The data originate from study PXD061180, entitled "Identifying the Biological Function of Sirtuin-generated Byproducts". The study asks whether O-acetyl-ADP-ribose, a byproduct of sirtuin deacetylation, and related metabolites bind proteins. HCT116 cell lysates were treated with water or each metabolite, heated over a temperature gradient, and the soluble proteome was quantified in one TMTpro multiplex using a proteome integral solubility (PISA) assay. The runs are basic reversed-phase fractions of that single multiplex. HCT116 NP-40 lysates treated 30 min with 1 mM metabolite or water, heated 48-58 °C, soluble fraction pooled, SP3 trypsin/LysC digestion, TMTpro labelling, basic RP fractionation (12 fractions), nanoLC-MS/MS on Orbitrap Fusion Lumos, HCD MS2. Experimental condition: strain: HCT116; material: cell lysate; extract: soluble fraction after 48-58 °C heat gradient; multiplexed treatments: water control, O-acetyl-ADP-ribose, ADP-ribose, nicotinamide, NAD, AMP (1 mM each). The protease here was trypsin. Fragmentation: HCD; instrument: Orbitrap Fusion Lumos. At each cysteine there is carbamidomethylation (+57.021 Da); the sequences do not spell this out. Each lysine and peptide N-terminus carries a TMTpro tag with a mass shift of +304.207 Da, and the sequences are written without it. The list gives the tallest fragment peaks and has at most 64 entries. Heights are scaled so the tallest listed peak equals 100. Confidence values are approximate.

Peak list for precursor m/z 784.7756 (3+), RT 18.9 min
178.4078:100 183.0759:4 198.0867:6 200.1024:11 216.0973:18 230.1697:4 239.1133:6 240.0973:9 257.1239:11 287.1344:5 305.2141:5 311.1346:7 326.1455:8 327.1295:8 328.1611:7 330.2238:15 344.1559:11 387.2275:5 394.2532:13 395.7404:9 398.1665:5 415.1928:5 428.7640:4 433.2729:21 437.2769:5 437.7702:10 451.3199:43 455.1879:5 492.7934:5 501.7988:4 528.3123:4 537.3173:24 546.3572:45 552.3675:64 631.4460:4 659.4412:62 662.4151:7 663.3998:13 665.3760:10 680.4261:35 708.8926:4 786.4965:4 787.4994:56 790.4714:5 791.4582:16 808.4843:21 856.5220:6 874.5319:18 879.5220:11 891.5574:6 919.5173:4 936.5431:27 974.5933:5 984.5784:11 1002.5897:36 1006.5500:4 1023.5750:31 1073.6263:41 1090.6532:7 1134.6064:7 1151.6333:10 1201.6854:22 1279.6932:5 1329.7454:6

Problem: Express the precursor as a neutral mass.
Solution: First m/z − 1.00728, then × 3: 2351.305 Da.

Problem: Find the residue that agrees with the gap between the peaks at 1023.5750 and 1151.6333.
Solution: The difference is 128.0583, which corresponds to glutamine (Q), residue mass 128.0586.

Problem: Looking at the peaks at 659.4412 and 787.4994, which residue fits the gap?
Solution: Gap: 128.0582 | Match: glutamine (Q) | Residue mass: 128.0586

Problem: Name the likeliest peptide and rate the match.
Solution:
1. QLLQSQAQQSGAQQTK (very high, 99%)

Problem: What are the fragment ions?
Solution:
451.32  y1
552.37  y2
680.43  y3
808.48  y4
879.52  y5
936.54  y6
1023.58  y7
1151.63  y8
1279.69  y9
433.27  b1
546.36  b2
659.44  b3
787.50  b4
874.53  b5
1002.59  b6
1073.63  b7
1201.69  b8
1329.75  b9
662.42  y3-H2O
663.40  y3-NH3
790.47  y4-H2O
791.46  y4-NH3
395.74  y4-H2O(2+)
919.52  y6-NH3
1006.55  y7-NH3
1134.61  y8-NH3
856.52  b5-H2O
984.58  b6-H2O
631.45  a3
974.59  a6
198.09  internal-QS-H2O
200.10  internal-QA
216.10  internal-QS
257.12  internal-QQ
287.13  internal-SQA
326.15  internal-QSQ-H2O
328.16  internal-QAQ
344.16  internal-QSQ
415.19  internal-QSQA
305.21  intact tag